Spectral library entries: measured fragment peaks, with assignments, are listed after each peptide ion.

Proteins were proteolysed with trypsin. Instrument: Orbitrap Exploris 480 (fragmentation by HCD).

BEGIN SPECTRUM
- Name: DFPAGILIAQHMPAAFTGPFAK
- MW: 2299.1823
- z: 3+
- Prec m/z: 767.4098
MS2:
110.072[23] immonium H
120.081[19] immonium F
129.103[10] y1-18
141.103[19] internal PA-28
169.098[22] internal PA
226.119[19] internal PAG
233.166[11]
235.109[73] a2
245.130[8] internal FP
263.103[14] b2
311.209[17]
339.205[22] internal PAGI
451.268[41]
452.288[19] internal PAGIL
462.272[9] y4
503.774[11] y10(2+)
516.792[8]
519.298[10] y5
565.372[8] internal PAGILI
620.337[15] y6
680.042[16] y20(3+)
680.371[23] y20(3+) 13C
694.371[8]
737.374[10] y14(2+)
764.470[11]
793.920[10] y15(2+)
850.452[21] y16(2+)
850.956[30] y16(2+) 13C
871.010[31]
901.526[12]
935.513[29] y18(2+)
971.028[21] y19(2+)
1006.540[100] y10
1019.567[24] y20(2+)
1020.061[38] y20(2+) 13C
1021.579[15]
1032.580[9]
1137.584[19] y11
1274.654[16] y12
1474.728[8]
END SPECTRUM
Conf.: 99%